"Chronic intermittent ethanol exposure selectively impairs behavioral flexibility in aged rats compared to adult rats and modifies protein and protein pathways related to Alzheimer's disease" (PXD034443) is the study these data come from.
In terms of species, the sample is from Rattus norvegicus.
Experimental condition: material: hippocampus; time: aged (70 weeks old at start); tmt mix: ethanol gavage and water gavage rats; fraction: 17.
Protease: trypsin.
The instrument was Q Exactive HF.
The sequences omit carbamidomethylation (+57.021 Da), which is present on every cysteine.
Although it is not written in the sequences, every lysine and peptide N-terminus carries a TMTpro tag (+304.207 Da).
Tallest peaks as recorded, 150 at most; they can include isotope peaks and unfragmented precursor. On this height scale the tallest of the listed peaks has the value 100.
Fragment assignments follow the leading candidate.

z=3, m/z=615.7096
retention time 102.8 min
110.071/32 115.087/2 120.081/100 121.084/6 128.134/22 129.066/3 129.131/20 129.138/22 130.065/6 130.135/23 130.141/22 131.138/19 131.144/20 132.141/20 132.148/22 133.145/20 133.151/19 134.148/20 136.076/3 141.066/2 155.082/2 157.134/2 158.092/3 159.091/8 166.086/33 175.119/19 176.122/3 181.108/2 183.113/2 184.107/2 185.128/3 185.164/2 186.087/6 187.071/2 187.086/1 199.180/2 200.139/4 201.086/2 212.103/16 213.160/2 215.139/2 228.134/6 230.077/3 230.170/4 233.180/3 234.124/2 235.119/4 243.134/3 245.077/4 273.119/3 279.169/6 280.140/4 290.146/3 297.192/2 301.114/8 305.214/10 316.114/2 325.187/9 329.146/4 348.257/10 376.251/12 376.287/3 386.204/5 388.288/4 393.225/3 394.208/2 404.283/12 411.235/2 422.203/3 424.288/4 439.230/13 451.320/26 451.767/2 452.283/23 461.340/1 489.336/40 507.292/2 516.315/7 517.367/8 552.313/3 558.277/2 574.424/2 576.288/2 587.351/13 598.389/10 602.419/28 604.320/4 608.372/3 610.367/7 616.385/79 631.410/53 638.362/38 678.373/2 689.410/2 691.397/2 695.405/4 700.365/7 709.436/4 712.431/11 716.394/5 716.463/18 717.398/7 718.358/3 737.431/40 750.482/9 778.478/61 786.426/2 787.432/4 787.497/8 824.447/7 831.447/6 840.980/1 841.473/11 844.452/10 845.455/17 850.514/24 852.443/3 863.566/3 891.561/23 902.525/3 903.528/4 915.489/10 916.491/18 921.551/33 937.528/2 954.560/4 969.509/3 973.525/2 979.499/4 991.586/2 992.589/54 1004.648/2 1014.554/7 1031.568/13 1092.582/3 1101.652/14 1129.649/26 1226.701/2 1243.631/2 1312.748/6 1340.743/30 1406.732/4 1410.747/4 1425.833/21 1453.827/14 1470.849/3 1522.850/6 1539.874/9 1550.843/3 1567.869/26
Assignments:
  451.320 y1 +K
  598.389 y2 +F
  712.431 y3 +N
  841.473 y4 +E
  954.560 y5 +I
  404.283 b1 +V
  517.367 b2 +L
  631.410 b3 +N
  778.478 b4 +F
  891.561 b5 +L
  1004.648 b6 +I
  695.405 y3-NH3
  824.447 y4-NH3
  937.528 y5-NH3
  376.287 a1
  750.482 a4
  863.566 a5
  120.081 imm. F
  305.214 whole tag
  128.134 tag reporter
  129.131 tag reporter
  129.138 tag reporter
  130.135 tag reporter
  130.141 tag reporter
  131.138 tag reporter
  131.144 tag reporter
  132.141 tag reporter
  132.148 tag reporter
  133.145 tag reporter
  133.151 tag reporter
  134.148 tag reporter
  121.084 imm. F M+1
Possible sequences:
* VLNFLIENFK (prob. 0.99)
Mods: only the fixed ones
Elemental formula: C76[13C]14H143N15[15N]4O21
Precursor error: +0.7 ppm
Matched intensity: 37%
Cleavages seen: 9 of 9
Taxon: Rattus norvegicus
Precursor neutral mass: 1844.107 Da
Stretches of unproven order: none